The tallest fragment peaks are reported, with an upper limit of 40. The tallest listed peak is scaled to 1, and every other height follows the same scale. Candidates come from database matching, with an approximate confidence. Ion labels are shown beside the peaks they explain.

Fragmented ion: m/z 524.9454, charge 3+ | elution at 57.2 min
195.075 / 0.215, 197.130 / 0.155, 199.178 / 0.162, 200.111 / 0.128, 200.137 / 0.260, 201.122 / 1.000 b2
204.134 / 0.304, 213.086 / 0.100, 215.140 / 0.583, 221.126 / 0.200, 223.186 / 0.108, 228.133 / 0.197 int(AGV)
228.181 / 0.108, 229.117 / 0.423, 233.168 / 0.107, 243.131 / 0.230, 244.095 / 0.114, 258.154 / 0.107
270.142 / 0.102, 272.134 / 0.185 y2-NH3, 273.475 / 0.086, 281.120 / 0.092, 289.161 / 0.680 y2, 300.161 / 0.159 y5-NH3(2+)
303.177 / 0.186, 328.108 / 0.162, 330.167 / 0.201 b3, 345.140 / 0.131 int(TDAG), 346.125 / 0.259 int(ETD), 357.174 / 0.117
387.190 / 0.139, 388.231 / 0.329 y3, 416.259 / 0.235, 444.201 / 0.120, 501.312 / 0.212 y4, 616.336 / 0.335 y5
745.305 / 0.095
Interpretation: TVETDAGVALDLVNR
Confidence: 90%
Modified residues: none | Theoretical neutral mass: 1571.8155 Da | Mass error: -0.7 ppm | Matched intensity: 44% | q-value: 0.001 | Taxon: Anser cygnoides | Neutral mass: 1571.814 Da

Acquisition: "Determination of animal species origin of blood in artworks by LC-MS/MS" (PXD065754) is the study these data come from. Sample details: extract: tryptic peptide digest. The digest was prepared with trypsin. The instrument used was timsTOF HT.